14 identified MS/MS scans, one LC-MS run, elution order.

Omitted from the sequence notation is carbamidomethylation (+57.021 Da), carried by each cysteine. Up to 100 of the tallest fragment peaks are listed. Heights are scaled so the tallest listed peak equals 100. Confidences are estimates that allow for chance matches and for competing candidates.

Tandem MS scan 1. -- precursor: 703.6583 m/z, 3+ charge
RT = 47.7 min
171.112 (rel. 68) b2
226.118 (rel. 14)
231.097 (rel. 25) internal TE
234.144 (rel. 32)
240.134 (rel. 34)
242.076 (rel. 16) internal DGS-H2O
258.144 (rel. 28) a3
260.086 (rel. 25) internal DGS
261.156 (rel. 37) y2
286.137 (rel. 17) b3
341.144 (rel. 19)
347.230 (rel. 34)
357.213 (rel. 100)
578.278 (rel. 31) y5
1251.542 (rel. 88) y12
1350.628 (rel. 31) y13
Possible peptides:
* AVDGSVTEVGGDSNKDTTDNK (90%)

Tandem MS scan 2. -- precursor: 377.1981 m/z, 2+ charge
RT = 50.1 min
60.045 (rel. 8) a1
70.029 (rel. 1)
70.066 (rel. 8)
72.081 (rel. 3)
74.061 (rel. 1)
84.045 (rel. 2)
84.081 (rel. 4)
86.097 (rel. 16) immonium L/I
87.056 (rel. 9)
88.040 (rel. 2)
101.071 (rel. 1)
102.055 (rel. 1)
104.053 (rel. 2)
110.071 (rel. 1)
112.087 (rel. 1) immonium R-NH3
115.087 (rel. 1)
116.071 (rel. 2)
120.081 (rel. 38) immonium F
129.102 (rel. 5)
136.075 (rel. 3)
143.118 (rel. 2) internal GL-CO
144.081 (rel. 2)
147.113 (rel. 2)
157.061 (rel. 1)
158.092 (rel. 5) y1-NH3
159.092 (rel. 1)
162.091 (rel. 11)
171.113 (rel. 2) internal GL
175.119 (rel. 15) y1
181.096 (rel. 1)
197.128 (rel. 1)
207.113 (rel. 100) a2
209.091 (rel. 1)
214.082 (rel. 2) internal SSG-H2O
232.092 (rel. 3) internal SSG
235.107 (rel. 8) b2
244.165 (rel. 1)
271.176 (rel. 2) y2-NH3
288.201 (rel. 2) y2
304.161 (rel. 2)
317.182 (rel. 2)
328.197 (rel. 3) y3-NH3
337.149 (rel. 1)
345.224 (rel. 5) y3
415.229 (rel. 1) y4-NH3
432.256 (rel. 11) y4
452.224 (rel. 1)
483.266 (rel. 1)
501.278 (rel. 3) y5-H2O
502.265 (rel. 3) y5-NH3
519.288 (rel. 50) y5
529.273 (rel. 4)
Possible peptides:
* SFSSGLR (99%)

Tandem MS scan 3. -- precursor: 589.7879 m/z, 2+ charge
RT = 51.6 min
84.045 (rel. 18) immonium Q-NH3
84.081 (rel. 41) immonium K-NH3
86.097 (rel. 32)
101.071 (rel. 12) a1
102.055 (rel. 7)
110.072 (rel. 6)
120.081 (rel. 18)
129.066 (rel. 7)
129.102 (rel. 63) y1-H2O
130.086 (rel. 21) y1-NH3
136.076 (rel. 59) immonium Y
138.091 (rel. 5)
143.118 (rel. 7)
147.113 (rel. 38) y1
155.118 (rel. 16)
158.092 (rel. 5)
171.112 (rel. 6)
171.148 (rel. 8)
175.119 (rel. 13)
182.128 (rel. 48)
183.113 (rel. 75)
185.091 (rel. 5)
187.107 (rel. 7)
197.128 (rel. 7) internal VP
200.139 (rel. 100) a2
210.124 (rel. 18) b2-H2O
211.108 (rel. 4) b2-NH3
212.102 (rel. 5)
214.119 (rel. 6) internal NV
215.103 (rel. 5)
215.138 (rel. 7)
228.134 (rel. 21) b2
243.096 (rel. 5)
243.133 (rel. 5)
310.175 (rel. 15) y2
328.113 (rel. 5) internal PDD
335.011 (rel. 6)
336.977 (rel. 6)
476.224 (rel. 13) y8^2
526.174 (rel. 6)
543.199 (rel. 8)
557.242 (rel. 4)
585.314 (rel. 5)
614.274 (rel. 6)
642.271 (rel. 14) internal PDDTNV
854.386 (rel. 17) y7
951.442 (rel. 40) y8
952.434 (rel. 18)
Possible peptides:
* QVPDDTNVYK (90%)

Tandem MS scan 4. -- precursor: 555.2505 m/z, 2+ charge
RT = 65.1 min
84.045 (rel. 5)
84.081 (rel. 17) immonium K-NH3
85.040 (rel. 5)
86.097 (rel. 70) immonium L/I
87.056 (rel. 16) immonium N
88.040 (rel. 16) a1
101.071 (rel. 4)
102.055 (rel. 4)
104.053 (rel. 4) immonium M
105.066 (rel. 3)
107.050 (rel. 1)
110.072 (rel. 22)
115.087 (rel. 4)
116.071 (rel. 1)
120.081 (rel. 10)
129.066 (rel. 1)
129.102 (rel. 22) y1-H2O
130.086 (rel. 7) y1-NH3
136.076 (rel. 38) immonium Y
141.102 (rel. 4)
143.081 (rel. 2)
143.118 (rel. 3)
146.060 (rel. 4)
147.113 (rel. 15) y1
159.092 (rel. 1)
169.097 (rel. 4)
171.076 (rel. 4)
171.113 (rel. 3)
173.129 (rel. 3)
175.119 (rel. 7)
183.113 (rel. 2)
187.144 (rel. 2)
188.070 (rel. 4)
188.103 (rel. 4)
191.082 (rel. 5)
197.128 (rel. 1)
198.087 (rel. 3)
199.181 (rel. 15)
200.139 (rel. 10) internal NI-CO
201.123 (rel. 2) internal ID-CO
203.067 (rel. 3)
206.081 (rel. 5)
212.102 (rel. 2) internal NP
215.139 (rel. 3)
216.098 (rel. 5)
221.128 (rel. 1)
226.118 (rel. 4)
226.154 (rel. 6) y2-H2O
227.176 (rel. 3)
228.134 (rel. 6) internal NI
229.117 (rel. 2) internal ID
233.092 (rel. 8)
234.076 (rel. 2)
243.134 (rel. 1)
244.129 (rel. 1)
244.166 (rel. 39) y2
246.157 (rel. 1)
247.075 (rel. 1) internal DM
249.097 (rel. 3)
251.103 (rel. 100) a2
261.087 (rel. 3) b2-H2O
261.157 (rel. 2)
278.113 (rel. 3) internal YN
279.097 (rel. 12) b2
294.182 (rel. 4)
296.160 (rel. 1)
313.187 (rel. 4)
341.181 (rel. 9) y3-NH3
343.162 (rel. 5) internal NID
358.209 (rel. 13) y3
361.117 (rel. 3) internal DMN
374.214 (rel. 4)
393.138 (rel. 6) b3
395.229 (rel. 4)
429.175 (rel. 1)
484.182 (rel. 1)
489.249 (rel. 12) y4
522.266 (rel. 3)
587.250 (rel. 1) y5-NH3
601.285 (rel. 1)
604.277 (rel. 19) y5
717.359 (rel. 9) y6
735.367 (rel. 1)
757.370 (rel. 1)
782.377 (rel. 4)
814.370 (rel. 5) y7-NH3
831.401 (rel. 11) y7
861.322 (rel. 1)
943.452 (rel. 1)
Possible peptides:
* DYNIDMNPK (99%)

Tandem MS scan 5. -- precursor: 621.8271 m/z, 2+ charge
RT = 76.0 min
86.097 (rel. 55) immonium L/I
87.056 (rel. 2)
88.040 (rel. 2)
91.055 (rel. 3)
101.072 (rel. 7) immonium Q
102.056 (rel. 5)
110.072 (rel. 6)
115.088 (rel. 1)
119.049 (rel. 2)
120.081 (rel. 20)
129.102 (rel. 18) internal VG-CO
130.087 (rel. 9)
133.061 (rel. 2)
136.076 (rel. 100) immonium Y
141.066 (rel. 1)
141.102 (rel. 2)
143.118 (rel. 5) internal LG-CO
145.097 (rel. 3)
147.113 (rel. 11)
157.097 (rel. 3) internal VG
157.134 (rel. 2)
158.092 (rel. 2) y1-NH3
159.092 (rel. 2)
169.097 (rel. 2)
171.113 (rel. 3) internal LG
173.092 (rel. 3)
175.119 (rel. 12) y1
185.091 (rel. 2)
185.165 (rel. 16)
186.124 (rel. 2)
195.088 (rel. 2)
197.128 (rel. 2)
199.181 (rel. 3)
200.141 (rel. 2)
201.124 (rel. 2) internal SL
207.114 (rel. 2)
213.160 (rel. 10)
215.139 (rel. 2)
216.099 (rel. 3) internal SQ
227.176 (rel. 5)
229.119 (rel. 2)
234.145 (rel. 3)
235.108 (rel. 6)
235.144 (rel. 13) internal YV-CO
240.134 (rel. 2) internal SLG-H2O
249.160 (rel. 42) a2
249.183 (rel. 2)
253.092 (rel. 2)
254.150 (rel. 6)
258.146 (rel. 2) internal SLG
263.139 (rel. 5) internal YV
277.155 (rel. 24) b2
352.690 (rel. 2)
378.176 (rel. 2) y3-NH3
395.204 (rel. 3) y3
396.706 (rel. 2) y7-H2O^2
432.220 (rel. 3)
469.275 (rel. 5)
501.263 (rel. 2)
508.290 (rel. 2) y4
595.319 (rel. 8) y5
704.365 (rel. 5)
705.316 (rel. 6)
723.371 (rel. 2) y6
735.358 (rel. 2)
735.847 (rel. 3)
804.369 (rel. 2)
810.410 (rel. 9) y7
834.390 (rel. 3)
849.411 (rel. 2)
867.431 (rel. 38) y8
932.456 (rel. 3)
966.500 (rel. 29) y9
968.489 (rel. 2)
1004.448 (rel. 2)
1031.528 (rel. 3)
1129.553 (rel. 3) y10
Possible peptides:
* LYVGSQSLGYR (99%)

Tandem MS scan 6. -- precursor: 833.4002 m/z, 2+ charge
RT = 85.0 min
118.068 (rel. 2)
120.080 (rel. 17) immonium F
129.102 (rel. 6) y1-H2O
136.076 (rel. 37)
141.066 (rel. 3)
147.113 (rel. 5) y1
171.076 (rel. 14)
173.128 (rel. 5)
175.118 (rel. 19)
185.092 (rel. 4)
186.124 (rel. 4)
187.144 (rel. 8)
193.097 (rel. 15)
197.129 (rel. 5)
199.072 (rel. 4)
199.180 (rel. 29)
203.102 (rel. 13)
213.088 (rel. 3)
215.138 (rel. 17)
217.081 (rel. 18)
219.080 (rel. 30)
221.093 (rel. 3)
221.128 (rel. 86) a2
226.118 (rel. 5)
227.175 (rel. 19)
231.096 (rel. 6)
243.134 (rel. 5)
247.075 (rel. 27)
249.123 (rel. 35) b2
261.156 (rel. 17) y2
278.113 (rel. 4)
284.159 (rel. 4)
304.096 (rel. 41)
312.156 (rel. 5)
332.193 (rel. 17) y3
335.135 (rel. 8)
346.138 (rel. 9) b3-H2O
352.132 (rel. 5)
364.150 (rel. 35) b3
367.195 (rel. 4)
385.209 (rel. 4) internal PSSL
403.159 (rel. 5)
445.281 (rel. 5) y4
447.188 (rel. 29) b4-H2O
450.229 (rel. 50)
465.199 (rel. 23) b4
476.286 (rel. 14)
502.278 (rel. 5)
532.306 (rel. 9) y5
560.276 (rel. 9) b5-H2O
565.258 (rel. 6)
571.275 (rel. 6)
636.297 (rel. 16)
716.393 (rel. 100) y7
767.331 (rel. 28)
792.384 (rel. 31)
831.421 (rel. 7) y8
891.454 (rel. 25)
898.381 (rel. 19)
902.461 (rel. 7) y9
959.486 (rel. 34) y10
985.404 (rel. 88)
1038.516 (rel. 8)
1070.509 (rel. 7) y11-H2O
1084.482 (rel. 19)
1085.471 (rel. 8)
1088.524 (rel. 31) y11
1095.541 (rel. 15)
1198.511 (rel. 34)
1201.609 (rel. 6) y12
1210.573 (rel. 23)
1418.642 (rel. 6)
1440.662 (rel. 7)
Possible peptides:
* TFDTLEGADPSSLANK (99%)
Likely also present: DMGYNVSMMADSTSR, charge 2, m/z 832.84; its peaks: 175.118 is y1, 247.075 is b2, 304.096 is b3, 450.229 is y4, 565.258 is y5, 636.297 is y6, 767.331 is y7, 898.381 is y8, 985.404 is y9, 1084.482 is y10

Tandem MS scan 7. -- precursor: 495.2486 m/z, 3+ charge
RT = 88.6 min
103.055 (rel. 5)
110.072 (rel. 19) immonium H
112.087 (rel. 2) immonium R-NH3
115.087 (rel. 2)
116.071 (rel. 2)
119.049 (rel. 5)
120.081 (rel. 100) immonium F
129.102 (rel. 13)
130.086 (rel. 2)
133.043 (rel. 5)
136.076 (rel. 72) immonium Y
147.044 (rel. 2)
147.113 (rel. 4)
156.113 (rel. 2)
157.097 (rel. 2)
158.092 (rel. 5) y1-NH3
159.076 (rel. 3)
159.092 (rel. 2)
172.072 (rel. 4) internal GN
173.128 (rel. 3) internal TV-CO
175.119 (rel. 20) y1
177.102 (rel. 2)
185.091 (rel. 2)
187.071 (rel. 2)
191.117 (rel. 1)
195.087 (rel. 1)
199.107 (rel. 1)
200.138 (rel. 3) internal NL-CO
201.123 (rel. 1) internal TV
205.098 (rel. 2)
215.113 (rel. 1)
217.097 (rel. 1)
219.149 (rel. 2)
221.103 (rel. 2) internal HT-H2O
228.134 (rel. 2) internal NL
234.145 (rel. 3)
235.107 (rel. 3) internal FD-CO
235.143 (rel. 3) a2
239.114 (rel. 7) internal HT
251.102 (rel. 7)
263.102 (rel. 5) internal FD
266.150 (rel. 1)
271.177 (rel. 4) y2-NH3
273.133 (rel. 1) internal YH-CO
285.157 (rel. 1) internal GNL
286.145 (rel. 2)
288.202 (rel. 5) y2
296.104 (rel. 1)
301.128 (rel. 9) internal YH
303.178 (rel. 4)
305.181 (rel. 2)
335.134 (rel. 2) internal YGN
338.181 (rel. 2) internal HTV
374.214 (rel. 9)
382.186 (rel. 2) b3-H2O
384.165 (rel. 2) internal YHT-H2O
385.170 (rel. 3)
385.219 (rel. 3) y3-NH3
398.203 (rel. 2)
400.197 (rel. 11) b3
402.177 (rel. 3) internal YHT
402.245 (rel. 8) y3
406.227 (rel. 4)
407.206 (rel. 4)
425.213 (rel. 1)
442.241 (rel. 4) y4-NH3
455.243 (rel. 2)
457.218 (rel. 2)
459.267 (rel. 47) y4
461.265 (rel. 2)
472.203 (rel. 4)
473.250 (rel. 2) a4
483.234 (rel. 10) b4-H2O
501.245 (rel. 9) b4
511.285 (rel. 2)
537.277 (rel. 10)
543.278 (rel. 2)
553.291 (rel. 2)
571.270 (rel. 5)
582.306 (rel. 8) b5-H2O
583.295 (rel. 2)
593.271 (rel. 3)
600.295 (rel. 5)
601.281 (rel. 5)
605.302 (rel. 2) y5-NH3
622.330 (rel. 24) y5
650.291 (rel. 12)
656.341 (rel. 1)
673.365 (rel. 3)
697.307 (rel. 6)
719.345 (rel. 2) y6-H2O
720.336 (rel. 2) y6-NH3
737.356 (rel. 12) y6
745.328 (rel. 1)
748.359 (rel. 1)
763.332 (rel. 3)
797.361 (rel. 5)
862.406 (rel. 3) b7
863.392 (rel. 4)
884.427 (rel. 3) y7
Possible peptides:
* VYHTVFDYGNLR (99%)
Likely also present: SPTGEVIFGGETMR, charge 3, m/z 494.24; its peaks: 185.091 is b2, 407.206 is y3, 472.203 is b5, 571.270 is b6, 593.271 is y5, 650.291 is y6, 797.361 is y7

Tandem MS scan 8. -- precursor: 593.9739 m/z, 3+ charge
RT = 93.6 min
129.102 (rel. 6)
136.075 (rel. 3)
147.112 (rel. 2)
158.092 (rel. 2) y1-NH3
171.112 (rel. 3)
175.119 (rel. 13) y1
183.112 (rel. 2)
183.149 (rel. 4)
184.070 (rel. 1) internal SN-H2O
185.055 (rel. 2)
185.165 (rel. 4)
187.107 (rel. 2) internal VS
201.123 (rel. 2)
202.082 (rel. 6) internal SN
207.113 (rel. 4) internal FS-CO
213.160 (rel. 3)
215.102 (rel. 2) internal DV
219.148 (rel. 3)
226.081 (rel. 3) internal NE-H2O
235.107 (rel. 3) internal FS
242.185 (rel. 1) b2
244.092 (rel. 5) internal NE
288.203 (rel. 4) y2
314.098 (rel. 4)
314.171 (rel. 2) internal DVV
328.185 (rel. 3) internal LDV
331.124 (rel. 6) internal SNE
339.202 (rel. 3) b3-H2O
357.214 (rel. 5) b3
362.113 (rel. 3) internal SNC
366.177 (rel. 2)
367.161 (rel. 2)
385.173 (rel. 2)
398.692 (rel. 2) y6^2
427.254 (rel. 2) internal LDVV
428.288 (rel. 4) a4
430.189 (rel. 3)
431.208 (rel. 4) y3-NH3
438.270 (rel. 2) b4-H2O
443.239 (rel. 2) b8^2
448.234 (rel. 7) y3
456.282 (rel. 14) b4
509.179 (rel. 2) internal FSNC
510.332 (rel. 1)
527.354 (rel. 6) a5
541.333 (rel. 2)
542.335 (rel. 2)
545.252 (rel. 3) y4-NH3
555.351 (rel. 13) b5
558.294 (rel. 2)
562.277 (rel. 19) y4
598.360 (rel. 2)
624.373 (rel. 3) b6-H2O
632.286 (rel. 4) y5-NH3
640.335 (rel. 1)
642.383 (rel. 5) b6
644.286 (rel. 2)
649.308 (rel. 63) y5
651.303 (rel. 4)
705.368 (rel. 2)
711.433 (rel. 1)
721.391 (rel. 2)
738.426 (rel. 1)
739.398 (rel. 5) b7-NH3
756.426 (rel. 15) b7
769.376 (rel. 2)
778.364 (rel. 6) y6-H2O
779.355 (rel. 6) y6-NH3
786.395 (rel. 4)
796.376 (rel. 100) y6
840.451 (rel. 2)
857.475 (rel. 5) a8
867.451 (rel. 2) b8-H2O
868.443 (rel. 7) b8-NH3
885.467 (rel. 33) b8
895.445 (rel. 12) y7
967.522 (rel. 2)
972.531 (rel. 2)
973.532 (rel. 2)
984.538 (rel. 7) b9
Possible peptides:
* KLDVVSNEVFSNCLR (99%)

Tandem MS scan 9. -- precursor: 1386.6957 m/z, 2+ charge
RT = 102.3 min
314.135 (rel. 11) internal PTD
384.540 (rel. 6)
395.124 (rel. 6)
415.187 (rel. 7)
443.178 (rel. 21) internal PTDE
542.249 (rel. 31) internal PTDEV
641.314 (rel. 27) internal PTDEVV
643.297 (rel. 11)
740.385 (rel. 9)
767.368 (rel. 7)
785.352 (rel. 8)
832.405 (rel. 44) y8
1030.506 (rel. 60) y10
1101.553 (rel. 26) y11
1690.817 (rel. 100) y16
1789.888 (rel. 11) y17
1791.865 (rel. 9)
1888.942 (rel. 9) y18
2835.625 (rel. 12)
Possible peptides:
* IQTPTDEVVVPYDTLAPTPEGSSEVK (90%)

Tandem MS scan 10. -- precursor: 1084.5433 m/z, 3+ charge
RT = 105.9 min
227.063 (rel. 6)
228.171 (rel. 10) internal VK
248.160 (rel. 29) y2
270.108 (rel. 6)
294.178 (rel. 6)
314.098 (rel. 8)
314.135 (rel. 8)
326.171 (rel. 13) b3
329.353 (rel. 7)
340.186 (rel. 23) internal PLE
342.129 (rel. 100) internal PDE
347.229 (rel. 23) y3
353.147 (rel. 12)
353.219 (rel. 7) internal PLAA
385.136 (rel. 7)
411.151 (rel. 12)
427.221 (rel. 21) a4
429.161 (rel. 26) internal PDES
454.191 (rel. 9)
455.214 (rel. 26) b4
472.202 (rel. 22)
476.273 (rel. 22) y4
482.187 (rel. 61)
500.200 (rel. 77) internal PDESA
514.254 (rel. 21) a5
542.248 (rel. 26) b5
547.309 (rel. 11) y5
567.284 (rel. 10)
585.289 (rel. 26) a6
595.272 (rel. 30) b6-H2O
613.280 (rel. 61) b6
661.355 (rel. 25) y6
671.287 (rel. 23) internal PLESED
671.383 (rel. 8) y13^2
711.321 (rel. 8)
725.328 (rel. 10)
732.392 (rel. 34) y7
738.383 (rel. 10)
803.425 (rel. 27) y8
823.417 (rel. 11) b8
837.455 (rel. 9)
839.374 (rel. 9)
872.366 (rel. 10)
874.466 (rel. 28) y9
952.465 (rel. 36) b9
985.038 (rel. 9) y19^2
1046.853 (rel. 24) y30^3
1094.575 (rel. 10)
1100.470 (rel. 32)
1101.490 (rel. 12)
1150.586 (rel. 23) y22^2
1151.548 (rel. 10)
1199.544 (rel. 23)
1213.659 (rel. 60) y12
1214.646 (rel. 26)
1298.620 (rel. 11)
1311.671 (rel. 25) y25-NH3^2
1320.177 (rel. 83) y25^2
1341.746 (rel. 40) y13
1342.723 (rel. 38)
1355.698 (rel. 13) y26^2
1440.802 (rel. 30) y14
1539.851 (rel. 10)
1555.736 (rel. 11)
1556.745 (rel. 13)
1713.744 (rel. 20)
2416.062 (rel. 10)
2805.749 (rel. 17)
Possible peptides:
* IPDESAPLESEDSNLDVVKEPLAAANAEVTK (99%)

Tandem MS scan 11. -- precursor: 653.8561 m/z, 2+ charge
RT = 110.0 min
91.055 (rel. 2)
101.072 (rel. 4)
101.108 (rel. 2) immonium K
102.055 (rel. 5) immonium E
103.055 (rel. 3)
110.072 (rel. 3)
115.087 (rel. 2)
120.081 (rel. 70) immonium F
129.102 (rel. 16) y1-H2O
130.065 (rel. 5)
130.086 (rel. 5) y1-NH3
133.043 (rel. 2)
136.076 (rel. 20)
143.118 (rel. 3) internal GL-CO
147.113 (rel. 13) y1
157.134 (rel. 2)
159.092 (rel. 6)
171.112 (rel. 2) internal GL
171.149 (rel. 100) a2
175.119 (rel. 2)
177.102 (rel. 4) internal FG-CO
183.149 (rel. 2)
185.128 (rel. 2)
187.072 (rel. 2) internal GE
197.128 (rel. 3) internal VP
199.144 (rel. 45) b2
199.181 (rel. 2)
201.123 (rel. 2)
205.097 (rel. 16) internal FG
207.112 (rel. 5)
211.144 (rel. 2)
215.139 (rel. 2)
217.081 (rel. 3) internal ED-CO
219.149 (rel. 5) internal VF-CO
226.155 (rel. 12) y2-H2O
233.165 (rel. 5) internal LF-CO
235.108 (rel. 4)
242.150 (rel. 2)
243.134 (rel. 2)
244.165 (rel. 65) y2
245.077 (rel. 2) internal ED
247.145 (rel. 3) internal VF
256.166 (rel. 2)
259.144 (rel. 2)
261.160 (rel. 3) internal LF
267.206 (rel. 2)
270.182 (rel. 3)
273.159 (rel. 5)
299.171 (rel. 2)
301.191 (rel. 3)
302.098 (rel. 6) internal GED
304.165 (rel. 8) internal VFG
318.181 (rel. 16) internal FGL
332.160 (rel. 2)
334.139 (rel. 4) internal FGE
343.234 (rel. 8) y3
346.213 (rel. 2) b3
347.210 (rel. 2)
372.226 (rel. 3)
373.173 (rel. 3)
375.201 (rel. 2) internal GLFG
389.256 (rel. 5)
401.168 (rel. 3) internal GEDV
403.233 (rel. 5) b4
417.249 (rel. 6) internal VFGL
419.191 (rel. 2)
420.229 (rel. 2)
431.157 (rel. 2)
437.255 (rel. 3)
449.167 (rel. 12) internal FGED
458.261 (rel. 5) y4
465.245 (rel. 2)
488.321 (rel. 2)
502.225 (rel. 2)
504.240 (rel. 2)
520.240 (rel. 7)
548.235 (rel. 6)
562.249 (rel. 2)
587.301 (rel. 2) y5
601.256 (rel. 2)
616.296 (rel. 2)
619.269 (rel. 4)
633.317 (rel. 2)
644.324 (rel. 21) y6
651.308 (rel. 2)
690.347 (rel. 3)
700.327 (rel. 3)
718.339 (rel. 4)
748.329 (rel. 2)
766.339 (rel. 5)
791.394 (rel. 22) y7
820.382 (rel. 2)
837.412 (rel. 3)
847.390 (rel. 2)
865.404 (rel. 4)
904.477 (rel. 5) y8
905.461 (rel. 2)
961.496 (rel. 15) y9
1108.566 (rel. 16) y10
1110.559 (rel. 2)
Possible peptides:
* VVFGLFGEDVPK (99%)

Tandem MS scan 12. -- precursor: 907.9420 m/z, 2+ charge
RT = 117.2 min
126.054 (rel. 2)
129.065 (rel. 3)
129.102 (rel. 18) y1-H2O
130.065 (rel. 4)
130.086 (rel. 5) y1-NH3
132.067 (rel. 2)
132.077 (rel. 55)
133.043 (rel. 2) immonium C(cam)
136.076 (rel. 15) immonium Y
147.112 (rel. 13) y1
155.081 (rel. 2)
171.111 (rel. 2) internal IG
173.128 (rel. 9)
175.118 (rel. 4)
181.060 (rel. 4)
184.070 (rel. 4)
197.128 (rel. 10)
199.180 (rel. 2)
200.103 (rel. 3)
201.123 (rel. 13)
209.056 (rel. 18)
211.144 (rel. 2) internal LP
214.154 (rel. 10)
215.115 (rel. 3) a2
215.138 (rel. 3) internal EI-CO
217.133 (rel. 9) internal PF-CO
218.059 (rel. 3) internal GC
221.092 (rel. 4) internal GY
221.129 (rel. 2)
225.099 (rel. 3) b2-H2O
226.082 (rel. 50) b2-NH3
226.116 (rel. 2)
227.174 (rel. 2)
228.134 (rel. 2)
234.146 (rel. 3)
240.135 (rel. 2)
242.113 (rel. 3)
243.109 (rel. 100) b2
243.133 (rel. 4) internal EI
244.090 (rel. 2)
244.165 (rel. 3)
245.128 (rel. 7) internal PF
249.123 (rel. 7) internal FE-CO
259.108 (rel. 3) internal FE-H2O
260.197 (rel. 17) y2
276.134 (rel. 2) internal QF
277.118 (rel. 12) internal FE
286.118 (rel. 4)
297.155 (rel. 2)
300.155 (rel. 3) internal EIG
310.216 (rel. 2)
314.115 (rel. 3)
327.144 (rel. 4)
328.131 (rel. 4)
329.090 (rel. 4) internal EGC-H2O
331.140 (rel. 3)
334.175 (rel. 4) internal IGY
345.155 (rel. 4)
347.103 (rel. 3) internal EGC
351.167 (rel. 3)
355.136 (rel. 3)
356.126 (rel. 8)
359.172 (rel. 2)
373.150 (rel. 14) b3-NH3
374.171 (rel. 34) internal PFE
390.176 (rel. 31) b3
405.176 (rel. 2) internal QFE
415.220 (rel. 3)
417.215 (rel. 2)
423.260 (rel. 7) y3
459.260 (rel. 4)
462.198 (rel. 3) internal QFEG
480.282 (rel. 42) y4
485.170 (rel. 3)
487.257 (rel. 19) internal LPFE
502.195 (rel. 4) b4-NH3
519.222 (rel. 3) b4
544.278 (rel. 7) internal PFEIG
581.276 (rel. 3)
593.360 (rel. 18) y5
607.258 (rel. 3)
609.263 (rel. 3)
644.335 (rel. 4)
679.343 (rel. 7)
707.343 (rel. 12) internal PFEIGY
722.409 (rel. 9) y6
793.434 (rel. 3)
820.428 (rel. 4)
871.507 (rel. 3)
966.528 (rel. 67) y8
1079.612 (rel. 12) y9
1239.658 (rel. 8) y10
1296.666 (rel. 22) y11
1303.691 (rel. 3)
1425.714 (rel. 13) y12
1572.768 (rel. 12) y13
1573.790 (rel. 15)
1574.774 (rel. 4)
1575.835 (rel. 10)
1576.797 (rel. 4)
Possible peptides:
* NQFEGCLPFEIGYLK (99%)

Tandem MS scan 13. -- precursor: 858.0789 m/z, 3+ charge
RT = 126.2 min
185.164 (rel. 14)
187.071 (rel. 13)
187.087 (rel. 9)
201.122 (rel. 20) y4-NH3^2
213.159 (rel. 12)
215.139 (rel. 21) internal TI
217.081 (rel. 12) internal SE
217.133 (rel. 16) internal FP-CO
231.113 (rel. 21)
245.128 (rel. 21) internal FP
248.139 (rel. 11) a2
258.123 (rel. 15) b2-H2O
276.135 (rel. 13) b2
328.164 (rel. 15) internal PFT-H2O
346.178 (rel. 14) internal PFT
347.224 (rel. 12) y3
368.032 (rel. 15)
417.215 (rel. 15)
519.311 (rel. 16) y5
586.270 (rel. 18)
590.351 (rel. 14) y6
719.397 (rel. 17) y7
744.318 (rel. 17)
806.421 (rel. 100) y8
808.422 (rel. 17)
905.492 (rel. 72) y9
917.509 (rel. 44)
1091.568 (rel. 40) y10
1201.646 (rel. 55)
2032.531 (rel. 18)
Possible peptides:
* QFPFTIGSDSNSEAWVSEATASLK (90%)

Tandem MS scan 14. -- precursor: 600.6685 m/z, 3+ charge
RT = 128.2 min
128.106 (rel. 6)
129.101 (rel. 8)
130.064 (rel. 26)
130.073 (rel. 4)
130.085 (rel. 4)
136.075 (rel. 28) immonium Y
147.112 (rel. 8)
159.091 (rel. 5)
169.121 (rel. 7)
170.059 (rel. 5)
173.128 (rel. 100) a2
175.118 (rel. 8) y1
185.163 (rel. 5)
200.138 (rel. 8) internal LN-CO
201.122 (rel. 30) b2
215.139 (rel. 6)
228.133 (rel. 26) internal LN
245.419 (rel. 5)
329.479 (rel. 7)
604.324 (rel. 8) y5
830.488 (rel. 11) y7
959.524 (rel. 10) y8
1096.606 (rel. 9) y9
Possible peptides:
* TVLNIYHELIQMGLR (90%)

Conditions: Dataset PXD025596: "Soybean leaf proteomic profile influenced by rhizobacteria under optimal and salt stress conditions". The sample was obtained from Glycine max. Soybean seeds were inoculated with the rhizobacteria Rhizobium sp. SL42, Hydrogenophaga sp. SL48, or both, with or without Bradyrhizobium japonicum, and grown under optimal or 150 mM NaCl conditions. Leaf proteomes were compared between inoculated and control plants to study growth promotion and salt stress responses. Experimental condition: material: leaf; setting: growth chamber, vermiculite; time: 28 days after planting. Digested with trypsin. The instrument used was Q Exactive HF.